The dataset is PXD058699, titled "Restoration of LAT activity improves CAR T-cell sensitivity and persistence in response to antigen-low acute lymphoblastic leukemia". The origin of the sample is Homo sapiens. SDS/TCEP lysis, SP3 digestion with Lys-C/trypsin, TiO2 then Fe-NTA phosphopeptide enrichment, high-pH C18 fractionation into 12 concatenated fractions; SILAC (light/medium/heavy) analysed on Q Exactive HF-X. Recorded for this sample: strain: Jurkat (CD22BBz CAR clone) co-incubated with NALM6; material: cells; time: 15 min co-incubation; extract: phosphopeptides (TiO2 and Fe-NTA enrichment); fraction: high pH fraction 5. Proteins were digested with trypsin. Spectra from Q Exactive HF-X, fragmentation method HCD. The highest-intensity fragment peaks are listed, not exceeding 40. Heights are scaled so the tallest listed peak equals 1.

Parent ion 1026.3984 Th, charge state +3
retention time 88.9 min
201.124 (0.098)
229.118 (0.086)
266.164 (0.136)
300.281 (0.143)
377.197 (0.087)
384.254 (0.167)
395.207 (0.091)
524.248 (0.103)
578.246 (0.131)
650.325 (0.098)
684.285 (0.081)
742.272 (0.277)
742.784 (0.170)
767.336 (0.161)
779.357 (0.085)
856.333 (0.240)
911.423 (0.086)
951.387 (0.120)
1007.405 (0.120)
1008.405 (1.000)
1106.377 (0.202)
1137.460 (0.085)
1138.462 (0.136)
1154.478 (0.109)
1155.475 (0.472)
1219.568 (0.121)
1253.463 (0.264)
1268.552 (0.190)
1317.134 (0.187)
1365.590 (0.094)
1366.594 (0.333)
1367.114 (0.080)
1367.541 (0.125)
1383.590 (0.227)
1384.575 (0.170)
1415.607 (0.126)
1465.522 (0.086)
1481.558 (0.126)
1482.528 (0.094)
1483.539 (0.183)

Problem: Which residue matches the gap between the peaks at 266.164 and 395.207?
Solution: A difference of 129.043 is observed; it matches glutamate (E), residue mass 129.043.

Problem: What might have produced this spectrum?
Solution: K[+4.0251]PAT[+79.9663]PAEDDEDDDIDLFGS[+79.9663]DNEEEDK[+4.0251]
Certainty: confident

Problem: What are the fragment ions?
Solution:
y(2) +DK[+4.0251] 266.164
y(3) +E 395.207
y(4) +E 524.248
y(6) +NE 767.336
y(9) +GS[+79.9663]D 1106.377
y(12) +DLF 1481.558
b(6) 650.325
b(7) +E 779.357
b(10) +DDE 1138.462
b(13) +DDD 1483.539
b(13)++ 742.272
b(15)++ +ID 856.333
y(3)-H2O 377.197
y(8)-H3PO4 951.387
y(9)-H3PO4 1008.405
y(10)-H3PO4 1155.475
y(10)-H3PO4++ 578.246
y(11)-H3PO4 1268.552
y(12)-H3PO4 1383.590
b(4)-H3PO4 384.254
b(13)-H2O 1465.522
int(DI-CO) 201.124
int(DI) 229.118

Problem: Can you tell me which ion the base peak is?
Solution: The ion y(9)-H3PO4 accounts for m/z 1008.405: the last 9 residues (GSDNEEEDK), charge 1+ after loss of phosphoric acid.